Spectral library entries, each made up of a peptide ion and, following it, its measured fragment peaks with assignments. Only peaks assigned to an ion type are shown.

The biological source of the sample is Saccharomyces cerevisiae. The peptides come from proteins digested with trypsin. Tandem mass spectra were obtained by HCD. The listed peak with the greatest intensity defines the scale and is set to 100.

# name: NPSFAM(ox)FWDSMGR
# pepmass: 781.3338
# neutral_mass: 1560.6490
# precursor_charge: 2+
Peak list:
	120.082 100% [imm F]
	159.093 59% [imm W]
	175.120 53% [y1]
	184.110 33% [a2]
	212.105 92% [b2]
	281.126 39% [b3-H2O]
	282.113 36% [b3-NH3]
	299.138 34% [b3]
	450.214 76% [y4]
	565.245 69% [y5]
	751.325 80% [y6]
	898.396 86% [y7]
	981.440 63% [y8-CH4SO]
	1052.477 81% [y9-CH4SO]
	1116.475 49% [y9]
END
Estimated probability: 99%